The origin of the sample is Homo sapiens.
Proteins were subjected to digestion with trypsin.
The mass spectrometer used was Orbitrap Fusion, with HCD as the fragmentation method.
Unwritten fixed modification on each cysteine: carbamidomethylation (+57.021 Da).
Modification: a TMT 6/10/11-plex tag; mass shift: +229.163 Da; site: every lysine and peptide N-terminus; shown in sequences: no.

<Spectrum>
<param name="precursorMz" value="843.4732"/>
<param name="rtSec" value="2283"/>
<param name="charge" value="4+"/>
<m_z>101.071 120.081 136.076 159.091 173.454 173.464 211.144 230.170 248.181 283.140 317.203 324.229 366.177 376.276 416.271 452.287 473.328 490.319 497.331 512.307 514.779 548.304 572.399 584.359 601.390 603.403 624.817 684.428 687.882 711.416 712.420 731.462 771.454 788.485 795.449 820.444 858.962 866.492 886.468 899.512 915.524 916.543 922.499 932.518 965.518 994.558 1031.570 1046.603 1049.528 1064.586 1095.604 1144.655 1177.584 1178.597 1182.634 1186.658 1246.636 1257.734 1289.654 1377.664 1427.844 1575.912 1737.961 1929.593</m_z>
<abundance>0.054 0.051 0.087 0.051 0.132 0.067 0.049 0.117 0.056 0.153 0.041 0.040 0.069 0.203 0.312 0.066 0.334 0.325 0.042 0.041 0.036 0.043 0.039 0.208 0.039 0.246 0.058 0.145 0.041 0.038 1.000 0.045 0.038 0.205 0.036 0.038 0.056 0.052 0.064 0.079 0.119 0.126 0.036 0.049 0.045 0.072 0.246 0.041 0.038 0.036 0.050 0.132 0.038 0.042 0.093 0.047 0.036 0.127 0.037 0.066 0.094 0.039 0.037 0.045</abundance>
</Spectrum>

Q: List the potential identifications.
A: SVPAQPGQTSPLLQYFGILLDQGQLNK
ID confidence: almost certain

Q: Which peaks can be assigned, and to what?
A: b5 at 712.420, y2 at 490.319, b2 at 416.271, y3 at 603.403, y7 at 1031.570, b4 at 584.359, y5 at 788.485, y1 at 376.276, int QPG at 283.140, a5 at 684.428, y8 at 1144.655, y9 at 1257.734, y6 at 916.543, tag ion at 230.170, y11 at 1427.844, b10 at 1182.634, Y immonium at 136.076, y6-NH3 at 899.512, b8 at 994.558, int PLLQ at 452.287, Q immonium at 101.071, b7 at 866.492, F immonium at 120.081, b9 at 1095.604, int PL at 211.144, y4 at 731.462, y16++ at 1046.603, b1 at 317.203, int PLL at 324.229, y5-NH3 at 771.454, y13 at 1737.961

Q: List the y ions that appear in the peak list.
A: y1, y2, y3, y4, y5, y6, y7, y8, y9, y11, y13 and y16.

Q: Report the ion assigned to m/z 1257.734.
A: m/z 1257.734 is y9: the last 9 residues (LLDQGQLNK), charge 1+.

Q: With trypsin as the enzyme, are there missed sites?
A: Missed sites: 0.

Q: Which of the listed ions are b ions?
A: b1, b2, b4, b5, b7, b8, b9 and b10.